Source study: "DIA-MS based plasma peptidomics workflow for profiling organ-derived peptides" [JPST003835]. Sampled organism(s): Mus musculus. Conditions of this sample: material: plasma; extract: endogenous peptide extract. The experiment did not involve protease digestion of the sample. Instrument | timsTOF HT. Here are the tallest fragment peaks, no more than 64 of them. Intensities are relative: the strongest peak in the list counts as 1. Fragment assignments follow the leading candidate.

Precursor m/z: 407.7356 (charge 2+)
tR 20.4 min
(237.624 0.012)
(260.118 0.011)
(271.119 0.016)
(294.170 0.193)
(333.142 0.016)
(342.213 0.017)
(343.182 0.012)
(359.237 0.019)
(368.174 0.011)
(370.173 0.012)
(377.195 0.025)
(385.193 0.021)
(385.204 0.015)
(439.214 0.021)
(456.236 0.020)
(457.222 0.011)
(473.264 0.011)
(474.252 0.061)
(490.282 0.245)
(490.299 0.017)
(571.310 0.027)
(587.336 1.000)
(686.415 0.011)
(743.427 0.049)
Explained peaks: 359.237 = y3 +RAL | 490.282 = y4 +M | 587.336 = y5 +P | 294.170 = y5(2+) | 686.415 = y6 +V | 743.427 = y7 +G | 456.236 = b5 | 342.213 = y3-NH3 | 385.193 = internal GVPM | 385.204 = internal PMR
Call: AGVPMRAL (98%)
Calculated monoisotopic mass: 813.4531 Da | Backbone bonds with an ion: 5 of 7 | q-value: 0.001 | Source protein: Exosome complex component RRP46 (Exosc5, Q9CRA8) | Protein positions: 144-151 | Measured neutral mass: 813.457 Da | Residues whose order the peaks leave open: R6-L8